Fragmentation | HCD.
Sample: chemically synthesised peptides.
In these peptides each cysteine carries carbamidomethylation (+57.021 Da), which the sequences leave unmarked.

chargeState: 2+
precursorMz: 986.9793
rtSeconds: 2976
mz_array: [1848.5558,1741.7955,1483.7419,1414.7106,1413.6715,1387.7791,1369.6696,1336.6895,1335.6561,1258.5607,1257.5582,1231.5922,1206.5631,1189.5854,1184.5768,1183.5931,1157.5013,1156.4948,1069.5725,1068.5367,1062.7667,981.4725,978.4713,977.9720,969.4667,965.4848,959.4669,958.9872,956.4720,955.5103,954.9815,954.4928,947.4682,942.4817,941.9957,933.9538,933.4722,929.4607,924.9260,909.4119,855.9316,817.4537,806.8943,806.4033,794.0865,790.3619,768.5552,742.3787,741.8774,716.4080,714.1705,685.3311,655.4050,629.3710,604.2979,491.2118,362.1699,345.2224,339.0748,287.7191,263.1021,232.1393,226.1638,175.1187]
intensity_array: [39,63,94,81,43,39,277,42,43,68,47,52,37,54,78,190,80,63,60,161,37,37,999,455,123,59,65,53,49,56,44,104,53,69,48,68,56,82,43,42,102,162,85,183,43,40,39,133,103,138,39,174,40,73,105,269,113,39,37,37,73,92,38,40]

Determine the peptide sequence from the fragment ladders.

The precursor has m/z 986.9793 and charge 2+, which gives a neutral mass of 1971.944 Da.

y fragments, read from the C-terminus, starting with one water and one proton (19.018):
y1 175.1187: +156.1009 = R
y2 232.1393: +57.0206 = G
y3 345.2224: +113.0831 = L/I
y(n) 629.3710: +284.1486 = tentatively Q + R, order unknown
y(n) 716.4080: +87.0370 = S
y(n) 817.4537: +101.0457 = T
y(n) 954.4928: +137.0391 = H
y(n) 1068.5367: +114.0439 = N
From the last y ion to the whole peptide (MH+): 904.41 = an unread stretch

b ions: N-terminus first, starting mass one proton (1.007):
b2 263.1021: +262.0948 = tentatively D + F, or M + M, order unknown
b3 362.1699: +99.0678 = V
b4 491.2118: +129.0419 = E
b5 604.2979: +113.0861 = L/I
b6 790.3619: +186.0640 = W
b(n) 1156.4948: +366.1329 = an unread stretch
b(n) 1257.5582: +101.0634 = T

Given the precursor mass, the b ion at 790.3619 and the y ion at 1068.5367 break bonds that are 115.06 apart: D

From these steps alone: <262.0948>VELWDNHTS<284.1486>LGR. Each L may be isoleucine.

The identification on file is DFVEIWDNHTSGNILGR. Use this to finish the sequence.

The gap of 262.0948 is DF, calculated 262.095.
The gap of 284.1486 is GNI, calculated 284.148.
Peptide mass: 1971.944 Da (calculated).

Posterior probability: 0.99
Marked peaks: 175.1187 = y1+ | 232.1393 = y2+ | 345.2224 = y3+ | 629.3710 = y6+ | 716.4080 = y7+ | 817.4537 = y8+ | 954.4928 = y9+ | 1068.5367 = y10+ | 1183.5931 = y11+ | 1369.6696 = y12+ | 685.3311 = y12++ | 741.8774 = y13++ | 806.4033 = y14++ | 855.9316 = y15++ | 929.4607 = y16++ | 263.1021 = b2+ | 362.1699 = b3+ | 491.2118 = b4+ | 604.2979 = b5+ | 790.3619 = b6+ | 1156.4948 = b9+ | 1257.5582 = b10+ | 1741.7955 = b15+ | 977.9720 = parent-H2O++ | 978.4713 = parent-NH3++ | 742.3787 = y13++ isotope | 1157.5013 = b9+ isotope | 1258.5607 = b10+ isotope